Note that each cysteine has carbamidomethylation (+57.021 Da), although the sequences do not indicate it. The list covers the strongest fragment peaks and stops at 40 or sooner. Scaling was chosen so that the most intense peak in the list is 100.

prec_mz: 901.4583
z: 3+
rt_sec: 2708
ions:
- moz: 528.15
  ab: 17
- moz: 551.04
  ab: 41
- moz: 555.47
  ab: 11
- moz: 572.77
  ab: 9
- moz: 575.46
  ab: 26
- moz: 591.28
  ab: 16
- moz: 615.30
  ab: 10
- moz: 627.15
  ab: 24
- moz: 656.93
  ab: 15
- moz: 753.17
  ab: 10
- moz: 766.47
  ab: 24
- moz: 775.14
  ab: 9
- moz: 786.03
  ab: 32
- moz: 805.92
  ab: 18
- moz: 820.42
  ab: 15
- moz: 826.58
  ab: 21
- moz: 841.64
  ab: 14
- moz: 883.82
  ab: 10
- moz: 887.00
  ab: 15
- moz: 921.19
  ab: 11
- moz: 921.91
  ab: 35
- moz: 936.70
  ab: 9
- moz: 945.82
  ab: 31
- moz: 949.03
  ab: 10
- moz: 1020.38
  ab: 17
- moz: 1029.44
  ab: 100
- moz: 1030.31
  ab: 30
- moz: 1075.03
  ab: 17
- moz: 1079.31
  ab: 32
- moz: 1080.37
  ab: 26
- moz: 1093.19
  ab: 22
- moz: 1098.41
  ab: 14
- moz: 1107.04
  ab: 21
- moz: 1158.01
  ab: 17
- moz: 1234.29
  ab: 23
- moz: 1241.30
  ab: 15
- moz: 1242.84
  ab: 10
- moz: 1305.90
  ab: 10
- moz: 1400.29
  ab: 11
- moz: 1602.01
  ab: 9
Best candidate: [Gln->pyro-Glu]-QLYGTVSECAANILVNPADAEVKTR - 0.90
Mods: cyclisation to pyroglutamate on the N-terminus
Precursor error: +5.5 ppm
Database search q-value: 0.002
Taxon: Trichococcus patagoniensis
Precursor neutral mass: 2701.353 Da
Ions assigned:
1029.44 y19++
551.04 y10++
921.91 y17++
1079.31 y20++
805.92 y15++
1158.01 y22++
528.15 b5-H2O
656.93 y12++
841.64 y16++
615.30 y5-NH3

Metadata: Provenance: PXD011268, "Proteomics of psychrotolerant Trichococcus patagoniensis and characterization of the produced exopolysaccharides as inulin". The origin of the sample is Trichococcus patagoniensis. The sample: strain: DSM 18806T; material: cells; treatment: growth at 0 °C; extract: French press lysate, in-gel tryptic digest; fraction: gel slice d. Proteolysis: trypsin. The measurements used LTQ Orbitrap as the mass spectrometer and CID for fragmentation. MS2 resolution: low (0.5 m/z tolerance).